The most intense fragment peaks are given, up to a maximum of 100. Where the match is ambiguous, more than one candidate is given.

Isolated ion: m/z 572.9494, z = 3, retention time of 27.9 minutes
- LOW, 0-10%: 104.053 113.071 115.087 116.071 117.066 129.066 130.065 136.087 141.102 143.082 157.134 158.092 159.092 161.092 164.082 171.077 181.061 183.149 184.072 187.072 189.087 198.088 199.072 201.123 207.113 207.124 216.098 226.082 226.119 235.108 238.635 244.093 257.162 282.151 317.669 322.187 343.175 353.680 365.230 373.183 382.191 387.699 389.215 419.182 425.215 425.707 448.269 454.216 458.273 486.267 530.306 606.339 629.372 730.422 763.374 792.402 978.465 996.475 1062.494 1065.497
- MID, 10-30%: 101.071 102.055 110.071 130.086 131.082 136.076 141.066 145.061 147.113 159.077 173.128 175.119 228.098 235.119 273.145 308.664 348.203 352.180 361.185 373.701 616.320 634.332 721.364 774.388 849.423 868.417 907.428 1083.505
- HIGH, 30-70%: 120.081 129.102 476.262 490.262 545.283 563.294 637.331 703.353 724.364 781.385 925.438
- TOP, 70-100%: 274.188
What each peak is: 274.188: y2; 120.081: imm F; 703.353: b7-H2O; 925.438: y9; 781.385: y7; 476.262: b4; 637.331: y5; 545.283: b5-H2O; 724.364: y6; 490.262: y4; 563.294: b5; 175.119: y1; 721.364: b7; 868.417: y8; 235.119: b2; 110.071: imm H; 348.203: b3; 159.077: int(SA); 352.180: b7-H2O²⁺; 634.332: b6; 907.428: y9-H2O; 616.320: b6-H2O; 273.145: b5-H2O²⁺; 849.423: b9; 131.082: int(SA-CO); 145.061: int(GS); 308.664: b6-H2O²⁺; 101.071: imm Q; 774.388: b8-H2O; 141.066: int(SA-H2O); 361.185: b7²⁺; 1083.505: y11; 387.699: b8-H2O²⁺; 996.475: y10; 389.215: y3; 216.098: int(QS); 117.066: int(GS-CO); 164.082: b1; 282.151: b5²⁺; 129.066: int(AG); 792.402: b8; 207.113: int(SF-CO); 1065.497: y11-H2O; 763.374: y7-H2O; 454.216: y9-H2O²⁺; 136.087: a1; 353.680: y6-H2O²⁺; 207.124: a2; 235.108: int(SF); 1062.494: b12-H2O; 382.191: y7-H2O²⁺; 978.465: y10-H2O; 317.669: b6²⁺; 425.707: y8-H2O²⁺; 158.092: y1-NH3; 198.088: int(QS-H2O); 448.269: a4; 606.339: a6; 238.635: b4²⁺; 425.215: b9²⁺; 257.162: y2-NH3
Peptide call: [Delta:H(2)C(2)]-HALQSASAGSGSFTDVR
Confidence: 0.75
Alternatives: none found
Observed mass: 1715.826 Da

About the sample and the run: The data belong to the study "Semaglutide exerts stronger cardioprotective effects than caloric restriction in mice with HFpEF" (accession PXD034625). The sample was obtained from Mus musculus. Experimental condition: material: blood plasma. Digested with trypsin. Peptide fragmentation: HCD.